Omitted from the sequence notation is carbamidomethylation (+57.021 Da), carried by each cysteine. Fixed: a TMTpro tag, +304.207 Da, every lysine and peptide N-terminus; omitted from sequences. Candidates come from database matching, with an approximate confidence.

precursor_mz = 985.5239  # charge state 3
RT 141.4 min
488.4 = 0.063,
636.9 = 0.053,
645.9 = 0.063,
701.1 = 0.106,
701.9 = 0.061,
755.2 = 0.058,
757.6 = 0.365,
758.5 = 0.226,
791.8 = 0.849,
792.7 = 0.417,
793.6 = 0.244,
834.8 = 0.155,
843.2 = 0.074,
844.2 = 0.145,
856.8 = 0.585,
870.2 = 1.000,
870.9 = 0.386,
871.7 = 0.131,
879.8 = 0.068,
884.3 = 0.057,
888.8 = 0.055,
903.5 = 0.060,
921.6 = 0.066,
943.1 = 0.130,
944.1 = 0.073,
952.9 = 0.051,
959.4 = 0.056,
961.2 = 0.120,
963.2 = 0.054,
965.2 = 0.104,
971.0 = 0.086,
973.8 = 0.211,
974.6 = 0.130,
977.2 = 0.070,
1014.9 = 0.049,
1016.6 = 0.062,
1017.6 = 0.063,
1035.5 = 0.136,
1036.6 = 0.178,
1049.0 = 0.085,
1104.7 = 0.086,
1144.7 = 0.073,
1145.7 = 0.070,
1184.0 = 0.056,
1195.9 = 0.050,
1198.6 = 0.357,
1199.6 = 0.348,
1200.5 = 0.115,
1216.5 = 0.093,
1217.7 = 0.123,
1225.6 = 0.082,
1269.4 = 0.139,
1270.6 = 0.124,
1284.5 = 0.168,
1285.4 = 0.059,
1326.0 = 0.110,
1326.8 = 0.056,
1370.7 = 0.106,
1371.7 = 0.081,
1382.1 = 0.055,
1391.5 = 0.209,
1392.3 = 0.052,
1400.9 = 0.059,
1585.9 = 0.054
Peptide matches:
#1 TQQQLLQQQLATAYDDDTTSLLR (0.90)
PTMs: only the fixed ones | Precursor mass error: +6.1 ppm | Matched intensity: 27% | Backbone bonds with an ion: 9 of 22 | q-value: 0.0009 | From protein: Afadin- and alpha-actinin-binding protein (SSX2IP, Q9Y2D8) | Protein positions: 399-421 | Organism: Homo sapiens | Neutral mass: 2953.550 Da | Residues whose order the peaks leave open: T1-L6, T12-A13, D15-T18, S20-R23
Assigned peaks: {"y4": 488.4, "b9²⁺": 701.1, "b10²⁺": 757.6, "b12-H2O²⁺": 834.8, "b13-H2O²⁺": 870.2, "b6": 1016.6, "y9": 1035.5, "b7": 1144.7, "b18²⁺": 1184.0, "y10": 1198.6, "y12": 1370.7, "y12+i": 1371.7, "b9": 1400.9}

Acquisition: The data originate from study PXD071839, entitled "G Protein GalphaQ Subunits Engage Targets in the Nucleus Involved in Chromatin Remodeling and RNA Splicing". The sample under study is from Homo sapiens. The sample: strain: HEK293A; material: cells; extract: streptavidin pulldown of biotinylated proteins; multiplexed conditions: Galphaq(Q209L)-TurboID, Galphaq(wild type)-TurboID, TurboID-CaaX control. Enzyme: trypsin. For these measurements the instrument was Orbitrap Fusion and fragmentation was done by CID. Fragment tolerance: 0.5 m/z.